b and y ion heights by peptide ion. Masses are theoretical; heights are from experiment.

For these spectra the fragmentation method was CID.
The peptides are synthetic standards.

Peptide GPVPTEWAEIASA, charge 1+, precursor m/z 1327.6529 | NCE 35
[581.293:4] = b6,[747.367:6] = y7,[767.372:8] = b7,[838.409:17] = b8,[876.410:2] = y8,[967.452:33] = b9,
[1074.510:26] = y10,[1080.536:100] = b10,[1151.573:94] = b11,[1173.579:1] = y11,[1238.605:51] = b12,[1270.631:4] = y12

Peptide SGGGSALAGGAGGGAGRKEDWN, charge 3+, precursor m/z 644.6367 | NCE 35
[259.104:2] = b4,[319.140:2] = y2,[346.136:3] = b5,[417.173:6] = b6,[530.257:10] = b7,[545.257:3] = y10²⁺,
[563.210:1] = y4,[573.768:10] = y11²⁺,[601.294:15] = b8,[609.286:6] = y12²⁺,[637.797:1] = y13²⁺,[658.315:6] = b9,
[666.308:76] = y14²⁺,[701.827:100] = y15²⁺,[749.871:6] = b19²⁺,[758.369:67] = y16²⁺,[786.374:5] = b11,[793.887:96] = y17²⁺,
[807.385:5] = b20²⁺,[837.403:38] = y18²⁺,[843.396:10] = b12,[865.914:27] = y19²⁺,[894.425:49] = y20²⁺,[900.417:16] = b13,
[922.935:6] = y21²⁺

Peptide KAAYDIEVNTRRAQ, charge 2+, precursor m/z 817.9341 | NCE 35
[374.215:6] = y3,[422.741:7] = y7²⁺,[434.240:6] = b4,[487.262:2] = y8²⁺,[530.316:2] = y4,[543.804:97] = y9²⁺,
[549.267:27] = b5,[601.318:8] = y10²⁺,[631.363:3] = y5,[662.351:7] = b6,[682.849:6] = y11²⁺,[709.381:27] = b12²⁺,
[718.368:16] = y12²⁺,[744.900:33] = b13²⁺,[745.406:25] = y6,[753.887:100] = y13²⁺,[791.393:19] = b7,[844.475:20] = y7,
[890.462:5] = b8,[973.517:5] = y8,[1004.505:2] = b9,[1086.601:32] = y9,[1105.552:1] = b10,[1201.628:3] = y10,
[1261.654:5] = b11

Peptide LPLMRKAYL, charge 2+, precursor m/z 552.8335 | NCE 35
[211.144:4] = b2,[295.165:6] = y2,[306.189:1] = b5²⁺,[324.228:2] = b3,[325.703:3] = y5²⁺,[366.202:2] = y3,
[391.223:2] = y6²⁺,[405.755:4] = b7²⁺,[447.765:15] = y7²⁺,[455.269:4] = b4,[487.286:59] = b8²⁺,[494.297:3] = y4,
[496.292:100] = y8²⁺,[611.370:2] = b5,[650.398:4] = y5,[739.465:7] = b6,[781.439:7] = y6,[810.502:9] = b7,
[894.523:10] = y7,[973.565:4] = b8,[991.576:3] = y8